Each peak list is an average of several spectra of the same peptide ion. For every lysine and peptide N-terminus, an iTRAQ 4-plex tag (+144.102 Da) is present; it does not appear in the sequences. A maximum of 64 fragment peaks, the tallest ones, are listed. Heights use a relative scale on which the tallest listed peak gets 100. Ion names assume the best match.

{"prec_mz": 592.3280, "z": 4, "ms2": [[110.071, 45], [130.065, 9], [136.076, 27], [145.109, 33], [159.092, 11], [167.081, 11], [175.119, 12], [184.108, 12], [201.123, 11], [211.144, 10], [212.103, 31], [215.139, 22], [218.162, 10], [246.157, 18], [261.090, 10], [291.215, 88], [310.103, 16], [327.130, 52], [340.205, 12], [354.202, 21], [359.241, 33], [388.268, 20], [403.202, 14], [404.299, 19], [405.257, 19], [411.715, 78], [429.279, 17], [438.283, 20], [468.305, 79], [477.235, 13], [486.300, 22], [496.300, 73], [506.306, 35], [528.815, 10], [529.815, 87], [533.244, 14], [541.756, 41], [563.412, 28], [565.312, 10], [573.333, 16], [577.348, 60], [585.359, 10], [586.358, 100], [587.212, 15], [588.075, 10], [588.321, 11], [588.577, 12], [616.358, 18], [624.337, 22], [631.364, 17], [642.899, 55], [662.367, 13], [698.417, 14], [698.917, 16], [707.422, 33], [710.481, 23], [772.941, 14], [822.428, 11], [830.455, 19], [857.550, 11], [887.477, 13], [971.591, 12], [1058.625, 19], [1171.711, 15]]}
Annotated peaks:
291.215  y1 +K
563.412  y2 +K
710.481  y3 +F
857.550  y4 +F
429.279  y4²⁺
971.591  y5 +N
486.300  y5²⁺
1058.625  y6 +S
529.815  y6²⁺
1171.711  y7 +L
586.358  y7²⁺
642.899  y8²⁺ +I
772.941  y10²⁺ +ME
830.455  y11²⁺ +D
887.477  y12²⁺ +N
624.337  y13³⁺ +P
246.157  b1 +T
359.241  b2 +L
496.300  b3 +H
354.202  b5²⁺ +PN
822.428  b6 +D
411.715  b6²⁺
477.235  b7²⁺ +M
541.756  b8²⁺ +E
577.348  y7-H2O²⁺
698.417  y9-H2O²⁺
403.202  b6-NH3²⁺
533.244  b8-NH3²⁺
218.162  a1
468.305  a3
588.075  parent-NH3⁴⁺
184.108  PN-CO internal
201.123  LS internal
212.103  PN internal
261.090  ME internal
327.130  PND internal
587.212  PNDME internal
110.071  immonium H
145.109  intact tag
588.321  parent-NH3⁴⁺+i
588.577  parent-NH3⁴⁺+2i
698.917  y9-H2O²⁺+i
Rank 1: TLHPNDMEILSNFFKK 99%
Mods: only the fixed ones; Calculated monoisotopic mass: 2365.2830 Da; Explained intensity: 77%

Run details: The biological material was derived from Plasmodium falciparum. Fragmentation type: HCD.